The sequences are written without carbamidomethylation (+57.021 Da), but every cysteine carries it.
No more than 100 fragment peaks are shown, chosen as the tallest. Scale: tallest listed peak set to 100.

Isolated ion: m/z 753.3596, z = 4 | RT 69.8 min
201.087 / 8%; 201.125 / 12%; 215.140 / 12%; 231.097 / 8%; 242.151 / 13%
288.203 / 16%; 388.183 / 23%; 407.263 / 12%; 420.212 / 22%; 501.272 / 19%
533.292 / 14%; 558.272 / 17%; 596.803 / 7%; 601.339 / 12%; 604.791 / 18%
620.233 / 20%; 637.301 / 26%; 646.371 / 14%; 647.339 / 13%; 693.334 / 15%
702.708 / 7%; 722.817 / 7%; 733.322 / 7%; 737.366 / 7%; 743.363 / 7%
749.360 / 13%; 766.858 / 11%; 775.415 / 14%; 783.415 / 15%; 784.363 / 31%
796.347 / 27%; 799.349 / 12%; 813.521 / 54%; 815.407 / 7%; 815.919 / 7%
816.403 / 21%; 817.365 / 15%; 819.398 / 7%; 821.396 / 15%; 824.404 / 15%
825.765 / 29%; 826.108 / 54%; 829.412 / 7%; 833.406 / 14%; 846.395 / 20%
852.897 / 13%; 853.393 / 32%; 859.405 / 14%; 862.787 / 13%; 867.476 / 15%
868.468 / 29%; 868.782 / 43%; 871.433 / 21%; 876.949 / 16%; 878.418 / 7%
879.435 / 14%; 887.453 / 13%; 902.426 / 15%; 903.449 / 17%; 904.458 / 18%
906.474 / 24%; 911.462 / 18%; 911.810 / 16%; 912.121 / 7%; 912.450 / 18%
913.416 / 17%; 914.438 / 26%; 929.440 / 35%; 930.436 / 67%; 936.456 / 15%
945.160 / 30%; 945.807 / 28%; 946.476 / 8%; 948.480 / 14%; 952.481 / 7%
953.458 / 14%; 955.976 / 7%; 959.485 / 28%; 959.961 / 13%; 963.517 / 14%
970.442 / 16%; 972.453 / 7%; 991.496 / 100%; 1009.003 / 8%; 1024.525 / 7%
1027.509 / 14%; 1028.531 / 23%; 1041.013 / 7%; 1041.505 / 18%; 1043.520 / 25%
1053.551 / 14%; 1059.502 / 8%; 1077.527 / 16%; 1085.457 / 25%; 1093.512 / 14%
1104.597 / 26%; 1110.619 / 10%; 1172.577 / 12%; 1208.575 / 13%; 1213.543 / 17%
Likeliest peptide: IEQLCSGAAYCQFM[Oxidation]DM[Oxidation]LFPGSIALKK (60%)
Annotation: [(215.140, "a2"), (407.263, "y8^2"), (737.366, "p-CH4SO^4"), (813.521, "y8"), (815.407, "y14^2"), (859.405, "b8"), (879.435, "y15^2"), (913.416, "b9-NH3"), (930.436, "b9"), (959.485, "y16^2"), (1009.003, "y17-CH4SO^2"), (1041.013, "y17^2"), (1093.512, "b10")]

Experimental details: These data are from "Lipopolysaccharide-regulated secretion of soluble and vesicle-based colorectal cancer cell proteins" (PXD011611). Sample species: Homo sapiens. Conditions of this sample: health: colorectal cancer. Protein cleavage by trypsin. The instrument in this experiment was Q Exactive; ions were fragmented by HCD.